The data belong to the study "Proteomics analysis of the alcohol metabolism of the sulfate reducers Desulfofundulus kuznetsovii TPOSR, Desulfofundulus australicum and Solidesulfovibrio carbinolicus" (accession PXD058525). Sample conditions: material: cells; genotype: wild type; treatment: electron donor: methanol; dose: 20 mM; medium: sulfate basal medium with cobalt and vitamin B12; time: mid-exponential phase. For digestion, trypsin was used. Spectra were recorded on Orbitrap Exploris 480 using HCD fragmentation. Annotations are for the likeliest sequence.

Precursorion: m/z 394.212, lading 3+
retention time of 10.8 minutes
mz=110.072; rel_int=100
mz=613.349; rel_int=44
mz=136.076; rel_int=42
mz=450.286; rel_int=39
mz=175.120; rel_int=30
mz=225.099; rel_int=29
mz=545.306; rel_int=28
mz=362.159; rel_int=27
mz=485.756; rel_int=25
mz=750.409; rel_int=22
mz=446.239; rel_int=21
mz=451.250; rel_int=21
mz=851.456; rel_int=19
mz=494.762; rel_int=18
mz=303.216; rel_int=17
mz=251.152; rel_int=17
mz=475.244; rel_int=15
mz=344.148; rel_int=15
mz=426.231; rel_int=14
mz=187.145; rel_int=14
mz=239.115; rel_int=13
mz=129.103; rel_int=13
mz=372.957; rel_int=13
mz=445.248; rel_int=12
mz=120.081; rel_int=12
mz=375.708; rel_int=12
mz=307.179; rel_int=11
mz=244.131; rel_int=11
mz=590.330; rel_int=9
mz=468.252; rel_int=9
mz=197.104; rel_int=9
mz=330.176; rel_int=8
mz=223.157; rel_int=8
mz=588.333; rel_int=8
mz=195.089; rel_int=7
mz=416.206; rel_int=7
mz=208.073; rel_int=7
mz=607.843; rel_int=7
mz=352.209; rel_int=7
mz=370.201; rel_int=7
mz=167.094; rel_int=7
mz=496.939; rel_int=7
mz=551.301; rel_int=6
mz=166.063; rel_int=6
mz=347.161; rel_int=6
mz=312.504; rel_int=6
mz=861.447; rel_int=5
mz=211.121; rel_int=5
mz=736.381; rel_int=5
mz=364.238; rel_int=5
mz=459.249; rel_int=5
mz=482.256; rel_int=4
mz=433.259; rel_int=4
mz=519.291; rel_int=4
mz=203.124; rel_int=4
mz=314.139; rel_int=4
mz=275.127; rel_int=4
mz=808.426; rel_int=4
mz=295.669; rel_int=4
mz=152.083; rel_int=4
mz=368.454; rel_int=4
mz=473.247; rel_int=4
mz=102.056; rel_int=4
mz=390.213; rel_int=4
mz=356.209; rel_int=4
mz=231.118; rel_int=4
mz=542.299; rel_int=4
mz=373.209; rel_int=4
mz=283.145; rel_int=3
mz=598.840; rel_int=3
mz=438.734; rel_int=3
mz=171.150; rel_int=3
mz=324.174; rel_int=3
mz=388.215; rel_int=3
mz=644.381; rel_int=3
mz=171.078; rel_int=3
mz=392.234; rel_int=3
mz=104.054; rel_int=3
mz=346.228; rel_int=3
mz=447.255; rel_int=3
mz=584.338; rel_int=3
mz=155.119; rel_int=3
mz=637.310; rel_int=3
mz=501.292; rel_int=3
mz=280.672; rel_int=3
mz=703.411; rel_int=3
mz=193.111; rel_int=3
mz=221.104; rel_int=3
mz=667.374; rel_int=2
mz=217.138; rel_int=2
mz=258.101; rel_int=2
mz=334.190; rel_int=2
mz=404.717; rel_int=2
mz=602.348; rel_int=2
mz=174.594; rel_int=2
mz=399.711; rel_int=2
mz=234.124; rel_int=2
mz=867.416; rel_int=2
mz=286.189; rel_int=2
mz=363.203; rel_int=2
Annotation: immonium M (104.054), immonium H (110.072), y1-H2O (129.103), a2 (187.145), b4 (445.248), y5 (637.310), y6 (736.381), y7 (867.416)
Potential peptides: {"TIVMVTHDHK": "40%"}
Neutral mass: 1179.614 Da
Probably co-isolated: SHHLLHTHYFKR/4 at m/z 394.71, with y1 (175.120), b2 (225.099), y2 (303.216), b3 (362.159), y3 (450.286), b4 (475.244), y4 (613.349), y5 (750.409), y6 (851.456)